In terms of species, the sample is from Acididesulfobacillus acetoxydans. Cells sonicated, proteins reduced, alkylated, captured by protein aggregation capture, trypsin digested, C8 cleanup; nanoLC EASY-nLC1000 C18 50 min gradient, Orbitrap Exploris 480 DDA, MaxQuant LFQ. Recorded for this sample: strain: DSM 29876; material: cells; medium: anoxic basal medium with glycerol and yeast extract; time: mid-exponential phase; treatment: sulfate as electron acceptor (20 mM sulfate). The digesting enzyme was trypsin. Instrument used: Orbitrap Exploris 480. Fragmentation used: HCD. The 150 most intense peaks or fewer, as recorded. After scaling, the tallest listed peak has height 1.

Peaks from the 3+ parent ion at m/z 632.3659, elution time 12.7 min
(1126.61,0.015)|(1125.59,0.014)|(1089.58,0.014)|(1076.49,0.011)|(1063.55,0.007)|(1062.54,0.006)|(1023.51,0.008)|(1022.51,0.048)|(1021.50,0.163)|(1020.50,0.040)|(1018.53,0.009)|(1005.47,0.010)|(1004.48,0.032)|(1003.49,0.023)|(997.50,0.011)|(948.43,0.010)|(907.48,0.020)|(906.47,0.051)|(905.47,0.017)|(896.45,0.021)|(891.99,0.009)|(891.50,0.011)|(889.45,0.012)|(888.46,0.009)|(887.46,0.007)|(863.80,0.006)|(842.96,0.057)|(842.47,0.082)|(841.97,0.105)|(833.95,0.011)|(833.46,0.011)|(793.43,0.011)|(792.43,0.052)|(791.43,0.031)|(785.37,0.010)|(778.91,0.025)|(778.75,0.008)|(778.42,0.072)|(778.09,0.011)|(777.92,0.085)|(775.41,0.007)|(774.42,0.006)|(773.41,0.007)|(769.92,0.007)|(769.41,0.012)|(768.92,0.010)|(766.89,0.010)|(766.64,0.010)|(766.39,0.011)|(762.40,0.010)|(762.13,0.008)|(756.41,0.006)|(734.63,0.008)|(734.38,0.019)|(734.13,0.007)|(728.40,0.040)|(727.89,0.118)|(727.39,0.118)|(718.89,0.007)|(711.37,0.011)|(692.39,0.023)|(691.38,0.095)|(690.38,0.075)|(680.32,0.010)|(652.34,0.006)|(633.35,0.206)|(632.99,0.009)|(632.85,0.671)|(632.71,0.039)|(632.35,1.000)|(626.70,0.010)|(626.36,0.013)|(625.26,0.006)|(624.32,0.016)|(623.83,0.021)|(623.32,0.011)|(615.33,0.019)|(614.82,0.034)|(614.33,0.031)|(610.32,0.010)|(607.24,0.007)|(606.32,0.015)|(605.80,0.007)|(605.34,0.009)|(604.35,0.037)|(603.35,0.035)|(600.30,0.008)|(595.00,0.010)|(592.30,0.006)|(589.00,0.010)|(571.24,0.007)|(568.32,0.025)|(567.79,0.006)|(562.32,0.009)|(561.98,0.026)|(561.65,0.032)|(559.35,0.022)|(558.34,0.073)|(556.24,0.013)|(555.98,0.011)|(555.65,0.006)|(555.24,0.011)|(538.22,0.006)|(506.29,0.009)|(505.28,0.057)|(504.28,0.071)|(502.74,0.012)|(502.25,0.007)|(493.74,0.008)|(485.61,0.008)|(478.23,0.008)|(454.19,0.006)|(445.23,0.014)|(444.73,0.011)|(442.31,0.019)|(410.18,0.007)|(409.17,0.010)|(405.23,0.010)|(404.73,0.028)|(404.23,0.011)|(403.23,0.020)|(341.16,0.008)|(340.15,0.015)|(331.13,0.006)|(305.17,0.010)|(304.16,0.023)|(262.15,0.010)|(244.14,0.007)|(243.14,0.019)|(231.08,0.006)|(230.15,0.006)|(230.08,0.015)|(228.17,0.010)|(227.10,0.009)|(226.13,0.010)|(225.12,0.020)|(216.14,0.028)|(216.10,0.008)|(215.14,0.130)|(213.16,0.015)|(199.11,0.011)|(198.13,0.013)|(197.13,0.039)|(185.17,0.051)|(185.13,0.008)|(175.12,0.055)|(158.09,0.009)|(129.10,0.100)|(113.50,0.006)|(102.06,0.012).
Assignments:
727.89: y13++ M+1
727.39: y13++
841.97: y15++
777.92: y14++
842.47: y15++ M+1
558.34: y5
778.42: y14++ M+1
175.12: y1
185.17: a2
728.40: y13++ M+2
603.35: b11-NH3++
561.65: y15+++
561.98: y15+++ M+1
442.31: b4
213.16: b2
626.36: parent-H2O+++
102.06: Imm-E
833.46: y15-NH3++
891.50: y16++
626.70: parent-H2O+++ M+1
768.92: y14-H2O++
562.32: y15+++ M+2
605.34: y11-H2O++
158.09: y1-NH3
Suggested sequence: IVKTPEGRVEIDPTGKR, 90%
Monoisotopic mass: 1894.0636 Da
Error: +6.5 ppm
Matched intensity: 19%
Source protein: YlxR domain-containing protein (DEACI_1775, A0A8S0X6I2)
Residues: 26-42
Species: Acididesulfobacillus acetoxydans
Looks chimeric with: EIDNTSVTVER [z=2] - b2 243.14, y2 304.16, y3 403.23, y4 504.28, y6 690.38, y7 791.43, y8 905.47, y9 1020.50